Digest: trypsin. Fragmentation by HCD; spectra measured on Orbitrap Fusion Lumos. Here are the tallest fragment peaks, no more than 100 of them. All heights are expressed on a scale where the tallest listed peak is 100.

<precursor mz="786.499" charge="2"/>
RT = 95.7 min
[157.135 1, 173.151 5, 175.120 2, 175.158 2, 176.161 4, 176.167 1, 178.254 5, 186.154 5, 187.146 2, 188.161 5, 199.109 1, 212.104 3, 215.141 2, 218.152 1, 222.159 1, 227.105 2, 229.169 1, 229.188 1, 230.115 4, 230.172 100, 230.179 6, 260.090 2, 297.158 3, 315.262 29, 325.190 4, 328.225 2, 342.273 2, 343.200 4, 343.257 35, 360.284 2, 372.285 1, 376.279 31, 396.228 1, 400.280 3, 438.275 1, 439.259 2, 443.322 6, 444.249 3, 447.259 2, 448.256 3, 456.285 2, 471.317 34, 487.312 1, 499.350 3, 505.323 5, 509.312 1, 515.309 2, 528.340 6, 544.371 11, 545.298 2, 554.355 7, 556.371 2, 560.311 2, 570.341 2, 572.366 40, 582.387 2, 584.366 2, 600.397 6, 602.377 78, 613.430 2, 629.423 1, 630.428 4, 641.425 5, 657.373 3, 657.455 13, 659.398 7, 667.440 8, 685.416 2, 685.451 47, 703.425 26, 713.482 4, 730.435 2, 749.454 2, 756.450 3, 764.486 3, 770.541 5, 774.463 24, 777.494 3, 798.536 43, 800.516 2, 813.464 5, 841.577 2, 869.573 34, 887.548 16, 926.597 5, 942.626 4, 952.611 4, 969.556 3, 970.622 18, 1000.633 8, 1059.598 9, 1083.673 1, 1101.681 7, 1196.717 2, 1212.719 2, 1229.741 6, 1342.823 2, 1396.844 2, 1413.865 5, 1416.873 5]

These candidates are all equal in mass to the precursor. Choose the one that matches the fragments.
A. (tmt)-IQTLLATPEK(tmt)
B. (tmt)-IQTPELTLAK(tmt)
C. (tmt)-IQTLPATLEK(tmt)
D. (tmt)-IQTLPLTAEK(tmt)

Result: A, (tmt)-IQTLLATPEK(tmt). How many b and y ions does each candidate match? 17 for A, 8 for B, 11 for C and 11 for D.

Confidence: 0.99
Ion assignments:
* 376.279 = y1
* 505.323 = y2
* 602.377 = y3
* 703.425 = y4
* 774.463 = y5
* 887.548 = y6
* 1000.633 = y7
* 1101.681 = y8
* 1229.741 = y9
* 343.257 = b1
* 471.317 = b2
* 572.366 = b3
* 685.451 = b4
* 798.536 = b5
* 869.573 = b6
* 970.622 = b7
* 1196.717 = b9
* 487.312 = y2-H2O
* 584.366 = y3-H2O
* 685.416 = y4-H2O
* 756.450 = y5-H2O
* 1083.673 = y8-H2O
* 1212.719 = y9-NH3
* 554.355 = b3-H2O
* 667.440 = b4-H2O
* 952.611 = b7-H2O
* 315.262 = a1
* 443.322 = a2
* 544.371 = a3
* 657.455 = a4
* 770.541 = a5
* 841.577 = a6
* 942.626 = a7
* 777.494 = parent-H2O 2+
* 187.146 = int. TL-CO
* 199.109 = int. TP
* 212.104 = int. QT-H2O
* 215.141 = int. TL
* 227.105 = int. PE
* 230.115 = int. QT
* 325.190 = int. QTL-H2O
* 328.225 = int. TLL
* 343.200 = int. QTL
* 456.285 = int. QTLL
* 230.172 = whole tag